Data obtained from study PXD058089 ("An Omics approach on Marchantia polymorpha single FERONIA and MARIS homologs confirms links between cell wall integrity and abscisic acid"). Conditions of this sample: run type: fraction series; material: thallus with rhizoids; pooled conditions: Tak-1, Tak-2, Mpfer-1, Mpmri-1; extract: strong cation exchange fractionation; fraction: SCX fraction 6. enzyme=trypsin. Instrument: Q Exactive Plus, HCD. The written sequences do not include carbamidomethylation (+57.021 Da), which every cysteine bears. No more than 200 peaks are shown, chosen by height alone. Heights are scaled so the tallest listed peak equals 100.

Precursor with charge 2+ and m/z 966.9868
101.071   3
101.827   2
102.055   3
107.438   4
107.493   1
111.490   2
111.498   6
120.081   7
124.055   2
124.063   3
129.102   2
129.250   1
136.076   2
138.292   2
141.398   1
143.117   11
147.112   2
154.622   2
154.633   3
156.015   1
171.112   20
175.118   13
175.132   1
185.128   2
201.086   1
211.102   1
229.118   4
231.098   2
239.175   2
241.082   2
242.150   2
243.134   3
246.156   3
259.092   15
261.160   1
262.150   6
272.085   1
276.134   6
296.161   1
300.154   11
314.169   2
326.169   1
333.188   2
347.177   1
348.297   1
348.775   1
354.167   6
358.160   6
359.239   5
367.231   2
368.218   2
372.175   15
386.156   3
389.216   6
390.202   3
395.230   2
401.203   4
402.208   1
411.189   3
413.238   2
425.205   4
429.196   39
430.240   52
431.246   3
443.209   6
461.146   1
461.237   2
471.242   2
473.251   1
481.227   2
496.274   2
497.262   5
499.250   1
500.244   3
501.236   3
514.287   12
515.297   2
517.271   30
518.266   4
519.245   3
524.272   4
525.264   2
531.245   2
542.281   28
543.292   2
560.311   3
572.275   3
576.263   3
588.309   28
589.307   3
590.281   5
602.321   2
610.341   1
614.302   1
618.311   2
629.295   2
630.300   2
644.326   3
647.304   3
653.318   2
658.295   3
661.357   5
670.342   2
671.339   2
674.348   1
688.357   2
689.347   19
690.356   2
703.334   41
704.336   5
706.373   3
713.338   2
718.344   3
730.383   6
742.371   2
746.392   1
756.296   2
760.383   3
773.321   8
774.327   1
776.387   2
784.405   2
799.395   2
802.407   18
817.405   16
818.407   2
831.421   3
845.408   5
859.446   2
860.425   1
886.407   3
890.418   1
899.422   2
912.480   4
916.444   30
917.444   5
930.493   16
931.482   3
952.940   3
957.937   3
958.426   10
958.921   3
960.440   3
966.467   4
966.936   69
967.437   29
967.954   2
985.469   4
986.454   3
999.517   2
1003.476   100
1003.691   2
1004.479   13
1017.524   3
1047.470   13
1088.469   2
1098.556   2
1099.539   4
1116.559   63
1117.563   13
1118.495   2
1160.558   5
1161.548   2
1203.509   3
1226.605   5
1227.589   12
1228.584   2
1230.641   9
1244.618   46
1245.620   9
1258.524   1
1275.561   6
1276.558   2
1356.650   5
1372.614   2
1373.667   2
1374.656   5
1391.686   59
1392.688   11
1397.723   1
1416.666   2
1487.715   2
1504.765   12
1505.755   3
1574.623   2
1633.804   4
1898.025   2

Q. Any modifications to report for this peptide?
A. No.

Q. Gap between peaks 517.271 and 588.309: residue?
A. The spacing of 71.038 matches alanine (A), whose residue mass is 71.037.

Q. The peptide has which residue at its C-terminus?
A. R, arginine.

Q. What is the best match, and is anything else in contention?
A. AVEELFQLSNVDASPASR
Reliability: firm, 99%

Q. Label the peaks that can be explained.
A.
  101.071 immonium Q
  102.055 immonium E
  120.081 immonium F
  143.117 a2+
  171.112 b2+
  175.118 y1+
  229.118 VE internal
  231.098 EE-CO internal
  241.082 EE-H2O internal
  242.150 QL internal
  243.134 EL internal
  259.092 EE internal
  261.160 LF internal
  262.150 y2+
  276.134 FQ internal
  300.154 b3+
  333.188 y3+
  354.167 EEL-H2O internal
  358.160 VEE internal
  372.175 EEL internal
  389.216 LFQ internal
  390.202 ELF internal
  401.203 a4+
  402.208 a4+ isotope
  411.189 b4-H2O+
  429.196 b4+
  430.240 y4+
  431.246 y4+ isotope
  471.242 VEEL internal
  500.244 y5-NH3+
  514.287 a5+
  517.271 y5+
  519.245 EELF internal
  524.272 b5-H2O+
  542.281 b5+
  588.309 y6+
  589.307 y6+ isotope
  614.302 y12-NH3++
  661.357 a6+
  671.339 b6-H2O+
  689.347 b6+
  690.356 b6+ isotope
  703.334 y7+
  704.336 y7+ isotope
  799.395 b7-H2O+
  802.407 y8+
  817.405 b7+
  818.407 b7+ isotope
  899.422 y9-NH3+
  912.480 b8-H2O+
  916.444 y9+
  917.444 y9+ isotope
  930.493 b8+
  985.469 y10-H2O+
  986.454 y10-NH3+
  999.517 b9-H2O+
  1003.476 y10+
  1004.479 y10+ isotope
  1017.524 b9+
  1098.556 y11-H2O+
  1099.539 y11-NH3+
  1116.559 y11+
  1117.563 y11+ isotope
  1226.605 y12-H2O+
  1227.589 y12-NH3+
  1228.584 y12-NH3+ isotope
  1230.641 b11+
  1244.618 y12+
  1245.620 y12+ isotope
  1373.667 y13-H2O+
  1374.656 y13-NH3+
  1391.686 y13+
  1392.688 y13+ isotope
  1504.765 y14+
  1505.755 y14+ isotope
  1633.804 y15+